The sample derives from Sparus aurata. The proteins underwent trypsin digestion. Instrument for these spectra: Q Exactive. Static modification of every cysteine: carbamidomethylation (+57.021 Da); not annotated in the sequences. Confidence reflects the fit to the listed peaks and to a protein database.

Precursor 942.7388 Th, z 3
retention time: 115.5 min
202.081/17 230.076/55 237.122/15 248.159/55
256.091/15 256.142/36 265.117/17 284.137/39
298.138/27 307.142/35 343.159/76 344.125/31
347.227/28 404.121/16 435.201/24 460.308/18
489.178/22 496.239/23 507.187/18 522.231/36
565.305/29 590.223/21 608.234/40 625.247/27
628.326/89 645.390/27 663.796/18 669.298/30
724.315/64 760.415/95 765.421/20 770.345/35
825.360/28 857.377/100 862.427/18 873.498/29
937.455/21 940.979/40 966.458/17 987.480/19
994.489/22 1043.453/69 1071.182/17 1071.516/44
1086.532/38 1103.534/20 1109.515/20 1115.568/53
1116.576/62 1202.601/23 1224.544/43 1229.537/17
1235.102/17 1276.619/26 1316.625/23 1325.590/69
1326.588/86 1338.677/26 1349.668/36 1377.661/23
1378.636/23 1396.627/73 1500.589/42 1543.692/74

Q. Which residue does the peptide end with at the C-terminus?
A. It is lysine (K).

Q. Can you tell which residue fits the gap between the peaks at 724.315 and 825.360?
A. Gap: 101.045 | Match: threonine (T) | Residue mass: 101.048

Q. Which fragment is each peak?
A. {"y2 +CK": 307.142, "y4 +GA": 435.201, "y5 +S": 522.231, "y6 +F": 669.298, "y7 +T": 770.345, "y8 +S": 857.377, "y9 +W": 1043.453, "y10 +W": 1229.537, "y11 +P": 1326.588, "y11(2+)": 663.796, "b5": 625.247, "b6 +V": 724.315, "b7 +T": 825.360, "b13": 1500.589}

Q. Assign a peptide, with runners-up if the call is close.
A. HMNQNVTSTEENDPWWSTFSGACK
Reliability: firm

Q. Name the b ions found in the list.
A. b5, b6, b7 and b13.

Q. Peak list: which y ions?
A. y2, y4, y5, y6, y7, y8, y9, y10 and y11.

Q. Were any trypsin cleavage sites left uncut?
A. No.

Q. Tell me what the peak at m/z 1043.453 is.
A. The peak at m/z 1043.453 is the ion y9, which here means the last 9 residues (WSTFSGACK), charge 1+.